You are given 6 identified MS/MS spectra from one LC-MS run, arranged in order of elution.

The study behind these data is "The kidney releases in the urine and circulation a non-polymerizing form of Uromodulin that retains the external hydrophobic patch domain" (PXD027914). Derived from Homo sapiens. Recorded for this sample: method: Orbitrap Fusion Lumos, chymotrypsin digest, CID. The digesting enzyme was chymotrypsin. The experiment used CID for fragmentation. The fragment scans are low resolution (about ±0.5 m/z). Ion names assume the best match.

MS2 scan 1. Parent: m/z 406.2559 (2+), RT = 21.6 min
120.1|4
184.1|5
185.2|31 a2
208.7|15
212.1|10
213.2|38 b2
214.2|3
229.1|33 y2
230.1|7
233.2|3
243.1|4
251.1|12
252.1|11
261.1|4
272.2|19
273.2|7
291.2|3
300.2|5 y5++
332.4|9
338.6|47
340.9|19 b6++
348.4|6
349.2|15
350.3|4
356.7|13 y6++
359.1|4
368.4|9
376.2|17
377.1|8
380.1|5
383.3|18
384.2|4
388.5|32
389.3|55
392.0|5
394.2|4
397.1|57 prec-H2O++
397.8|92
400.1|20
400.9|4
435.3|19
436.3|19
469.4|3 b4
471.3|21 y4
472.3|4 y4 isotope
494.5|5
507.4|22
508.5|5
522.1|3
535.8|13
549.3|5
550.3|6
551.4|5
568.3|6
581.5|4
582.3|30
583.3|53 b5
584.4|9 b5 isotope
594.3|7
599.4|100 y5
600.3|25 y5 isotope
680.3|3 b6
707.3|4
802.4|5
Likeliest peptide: VIQKNPL
ID confidence: high
Species: Homo sapiens
Residues the ladder does not order: none

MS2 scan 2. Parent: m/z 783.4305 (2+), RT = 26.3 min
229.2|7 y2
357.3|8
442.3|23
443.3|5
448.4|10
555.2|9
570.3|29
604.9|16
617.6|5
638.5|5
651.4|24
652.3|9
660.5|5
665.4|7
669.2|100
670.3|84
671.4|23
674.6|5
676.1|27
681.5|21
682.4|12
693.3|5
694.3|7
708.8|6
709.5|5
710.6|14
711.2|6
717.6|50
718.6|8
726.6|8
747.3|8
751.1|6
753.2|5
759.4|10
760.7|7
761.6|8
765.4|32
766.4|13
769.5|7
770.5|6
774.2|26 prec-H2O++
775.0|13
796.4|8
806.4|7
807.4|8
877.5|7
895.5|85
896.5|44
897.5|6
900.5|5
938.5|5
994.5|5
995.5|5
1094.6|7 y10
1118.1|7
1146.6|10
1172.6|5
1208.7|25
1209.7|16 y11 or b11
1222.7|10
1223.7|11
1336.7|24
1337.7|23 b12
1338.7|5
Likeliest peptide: VQEDPTGQLQLKPL
ID confidence: high
Species: Homo sapiens
Residues the ladder does not order: V1-D4, P5-K12, P13-L14

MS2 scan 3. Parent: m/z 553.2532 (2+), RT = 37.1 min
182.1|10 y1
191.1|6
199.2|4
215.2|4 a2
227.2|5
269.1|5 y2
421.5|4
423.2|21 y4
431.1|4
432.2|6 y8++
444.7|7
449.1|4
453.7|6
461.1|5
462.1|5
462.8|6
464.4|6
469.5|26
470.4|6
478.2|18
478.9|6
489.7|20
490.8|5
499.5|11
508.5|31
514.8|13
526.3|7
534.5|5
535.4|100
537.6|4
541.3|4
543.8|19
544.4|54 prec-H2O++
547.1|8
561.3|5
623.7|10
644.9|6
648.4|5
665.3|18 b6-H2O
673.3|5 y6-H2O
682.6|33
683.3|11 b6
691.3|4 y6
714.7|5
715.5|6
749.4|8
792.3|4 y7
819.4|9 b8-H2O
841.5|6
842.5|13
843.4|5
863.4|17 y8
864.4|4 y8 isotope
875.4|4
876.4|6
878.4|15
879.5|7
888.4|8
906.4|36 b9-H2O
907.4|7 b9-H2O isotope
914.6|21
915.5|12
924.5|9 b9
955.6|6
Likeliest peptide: EIATHMPGSY
ID confidence: high
Species: Homo sapiens
Residues the ladder does not order: E1-I2, H5-M6, P7-G8

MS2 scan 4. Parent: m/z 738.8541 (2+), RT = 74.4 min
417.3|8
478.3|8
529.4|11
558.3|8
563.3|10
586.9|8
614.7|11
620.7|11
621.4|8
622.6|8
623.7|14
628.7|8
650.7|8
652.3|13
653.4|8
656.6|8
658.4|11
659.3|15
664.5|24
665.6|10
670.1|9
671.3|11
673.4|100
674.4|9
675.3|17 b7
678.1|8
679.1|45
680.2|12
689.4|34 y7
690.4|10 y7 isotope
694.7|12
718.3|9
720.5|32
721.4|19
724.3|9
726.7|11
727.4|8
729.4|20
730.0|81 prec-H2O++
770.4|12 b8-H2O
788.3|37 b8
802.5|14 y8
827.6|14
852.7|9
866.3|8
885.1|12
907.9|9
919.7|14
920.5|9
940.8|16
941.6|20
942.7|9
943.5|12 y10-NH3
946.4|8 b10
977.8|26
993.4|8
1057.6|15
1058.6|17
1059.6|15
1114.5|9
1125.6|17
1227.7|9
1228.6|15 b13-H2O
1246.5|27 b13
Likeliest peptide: LADC[Carbamidomethyl]GGTIGTDGQVL
ID confidence: high
Species: Homo sapiens
Residues the ladder does not order: L1-T7, G9-T10, D11-Q13, V14-L15

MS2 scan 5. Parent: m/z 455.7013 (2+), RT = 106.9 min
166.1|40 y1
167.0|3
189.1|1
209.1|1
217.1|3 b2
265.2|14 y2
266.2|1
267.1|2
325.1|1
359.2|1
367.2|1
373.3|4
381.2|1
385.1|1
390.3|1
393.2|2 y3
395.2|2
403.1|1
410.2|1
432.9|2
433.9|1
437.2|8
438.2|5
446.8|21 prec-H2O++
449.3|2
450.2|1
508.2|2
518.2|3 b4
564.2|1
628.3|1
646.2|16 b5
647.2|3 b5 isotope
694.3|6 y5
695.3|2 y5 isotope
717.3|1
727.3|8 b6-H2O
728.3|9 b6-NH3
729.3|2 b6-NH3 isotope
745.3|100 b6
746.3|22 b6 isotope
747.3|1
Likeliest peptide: DTWDQVF
ID confidence: high
Residues the ladder does not order: D1-T2, W3-D4

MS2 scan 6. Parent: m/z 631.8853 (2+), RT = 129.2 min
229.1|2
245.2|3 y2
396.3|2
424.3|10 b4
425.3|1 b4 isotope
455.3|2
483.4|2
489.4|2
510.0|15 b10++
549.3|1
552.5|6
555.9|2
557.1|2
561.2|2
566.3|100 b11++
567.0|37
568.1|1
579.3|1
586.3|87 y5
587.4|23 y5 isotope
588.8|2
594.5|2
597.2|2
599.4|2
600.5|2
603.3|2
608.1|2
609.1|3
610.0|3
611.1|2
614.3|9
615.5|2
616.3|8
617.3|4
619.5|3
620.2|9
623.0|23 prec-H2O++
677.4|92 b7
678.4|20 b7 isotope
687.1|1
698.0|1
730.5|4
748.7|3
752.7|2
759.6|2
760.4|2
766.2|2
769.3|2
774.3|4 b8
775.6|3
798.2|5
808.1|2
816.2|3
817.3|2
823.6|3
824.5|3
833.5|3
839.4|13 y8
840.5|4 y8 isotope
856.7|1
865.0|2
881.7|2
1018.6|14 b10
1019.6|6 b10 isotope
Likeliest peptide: RPGLPGVPPFLL
ID confidence: high
Species: Homo sapiens
Residues the ladder does not order: R1-L4, P5-V7, P9-F10